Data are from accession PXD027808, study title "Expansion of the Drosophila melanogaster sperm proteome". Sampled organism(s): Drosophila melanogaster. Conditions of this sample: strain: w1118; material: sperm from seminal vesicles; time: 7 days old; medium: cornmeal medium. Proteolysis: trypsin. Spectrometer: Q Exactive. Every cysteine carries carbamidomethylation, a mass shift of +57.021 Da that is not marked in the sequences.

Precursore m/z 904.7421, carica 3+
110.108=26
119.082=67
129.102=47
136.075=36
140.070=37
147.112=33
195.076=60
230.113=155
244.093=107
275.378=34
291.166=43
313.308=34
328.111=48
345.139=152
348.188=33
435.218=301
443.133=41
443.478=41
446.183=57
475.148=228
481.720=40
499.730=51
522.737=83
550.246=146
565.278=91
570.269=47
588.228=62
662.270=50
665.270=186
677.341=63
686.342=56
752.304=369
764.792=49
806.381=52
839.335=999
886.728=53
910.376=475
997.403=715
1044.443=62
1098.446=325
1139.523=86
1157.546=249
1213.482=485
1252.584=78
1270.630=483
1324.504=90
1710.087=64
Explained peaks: 147.112 [y1 +K]; 291.166 [y3 +GS]; 348.188 [y4 +G]; 435.218 [y5 +S]; 550.246 [y6 +D]; 665.270 [y7 +D]; 752.304 [y8 +S]; 839.335 [y9 +S]; 910.376 [y10 +A]; 997.403 [y11 +S]; 1098.446 [y12 +T]; 1213.482 [y13 +D]; 522.737 [b9++]; 1157.546 [b10 +L]; 1270.630 [b11 +L]; 686.342 [b12++ +T]; 129.102 [y1-H2O]; 1324.504 [y14-NH3]; 662.270 [y14-H2O++]; 328.111 [b3-H2O]; 475.148 [b4-H2O]; 588.228 [b5-H2O]; 570.269 [b10-H2O++]; 677.341 [b12-H2O++]; 230.113 [internal-TQ]; 244.093 [internal-QD]; 345.139 [internal-TQD]; 446.183 [internal-TQDT]
Suggested sequence: ETDM[Oxidation]LLSHTLLTQDTSASSDDSGGSK (0.99)
Formula: C108H178N30O49S; Explained intensity: 86%; Backbone bonds with an ion: 16 of 25; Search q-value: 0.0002; Protein: Dynein axonemal heavy chain 7 (Dhc36C, Q9VJC6)